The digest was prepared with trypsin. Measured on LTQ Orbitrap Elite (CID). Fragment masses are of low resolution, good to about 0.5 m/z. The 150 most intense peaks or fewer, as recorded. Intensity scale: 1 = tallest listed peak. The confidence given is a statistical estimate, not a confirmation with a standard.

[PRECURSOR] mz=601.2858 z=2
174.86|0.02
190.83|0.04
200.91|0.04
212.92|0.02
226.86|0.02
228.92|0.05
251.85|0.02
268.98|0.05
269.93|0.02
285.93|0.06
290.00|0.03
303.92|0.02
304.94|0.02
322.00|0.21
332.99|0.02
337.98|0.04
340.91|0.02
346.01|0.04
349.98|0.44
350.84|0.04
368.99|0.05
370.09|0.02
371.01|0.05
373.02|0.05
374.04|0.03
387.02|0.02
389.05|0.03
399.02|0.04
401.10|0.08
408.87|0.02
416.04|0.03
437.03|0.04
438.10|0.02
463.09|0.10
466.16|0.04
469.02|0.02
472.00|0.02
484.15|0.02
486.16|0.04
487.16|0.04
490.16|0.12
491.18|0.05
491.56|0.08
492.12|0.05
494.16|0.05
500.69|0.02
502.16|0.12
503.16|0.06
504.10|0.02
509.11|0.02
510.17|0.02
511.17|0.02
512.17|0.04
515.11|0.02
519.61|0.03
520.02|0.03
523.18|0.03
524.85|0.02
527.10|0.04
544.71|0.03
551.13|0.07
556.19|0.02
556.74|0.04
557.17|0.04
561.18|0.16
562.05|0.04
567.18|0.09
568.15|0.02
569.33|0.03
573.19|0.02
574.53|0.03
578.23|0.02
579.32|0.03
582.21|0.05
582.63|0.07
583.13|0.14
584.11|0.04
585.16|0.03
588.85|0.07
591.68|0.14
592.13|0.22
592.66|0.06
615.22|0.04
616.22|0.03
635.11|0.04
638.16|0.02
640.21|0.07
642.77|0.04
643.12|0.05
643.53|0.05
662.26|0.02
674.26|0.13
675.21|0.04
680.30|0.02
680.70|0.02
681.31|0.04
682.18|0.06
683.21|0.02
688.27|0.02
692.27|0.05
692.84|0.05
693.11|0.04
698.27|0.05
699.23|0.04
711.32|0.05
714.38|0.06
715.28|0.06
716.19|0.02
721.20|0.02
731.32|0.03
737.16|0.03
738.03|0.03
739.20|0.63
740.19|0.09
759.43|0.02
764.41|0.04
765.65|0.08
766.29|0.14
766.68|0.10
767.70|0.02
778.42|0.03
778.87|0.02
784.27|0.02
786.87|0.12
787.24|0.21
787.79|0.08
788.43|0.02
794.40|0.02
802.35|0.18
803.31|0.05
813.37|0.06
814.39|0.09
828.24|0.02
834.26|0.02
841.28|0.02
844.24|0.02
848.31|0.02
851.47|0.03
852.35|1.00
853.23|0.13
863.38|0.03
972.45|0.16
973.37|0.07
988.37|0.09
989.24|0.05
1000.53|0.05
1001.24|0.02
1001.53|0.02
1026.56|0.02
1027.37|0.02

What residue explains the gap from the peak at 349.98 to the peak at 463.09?
The difference is 113.11, which corresponds to leucine or isoleucine (L/I), residue mass 113.08.

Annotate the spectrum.
466.16 = y3 +YQR; 567.18 = y4 +T; 682.18 = y5 +D; 739.20 = y6 +G; 852.35 = y7 +L; 349.98 = b2 +YW; 463.09 = b3 +L; 635.11 = b5 +GD; 1027.37 = b8 +TYQ; 721.20 = y6-H2O; 834.26 = y7-H2O; 502.16 = b4-H2O; 322.00 = a2; 592.13 = precursor-H2O²⁺; 350.84 = b2 13C; 568.15 = y4 13C; 683.21 = y5 13C; 740.19 = y6 13C; 853.23 = y7 13C

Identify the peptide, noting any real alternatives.
YWLGDTYQR
How sure: very likely

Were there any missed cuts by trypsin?
No missed sites.

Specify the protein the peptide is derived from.
Polysaccharide biosynthesis protein (HLI17_11770, A0A7Y2W5D0, Rhizobium laguerreae), residues 152 to 160.

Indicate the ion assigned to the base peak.
The ion at m/z 852.35 is y7, corresponding to the last 7 residues (LGDTYQR), charge 1+.

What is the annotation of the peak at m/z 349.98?
What appears at m/z 349.98 is b2, namely the first 2 residues (YW), charge 1+.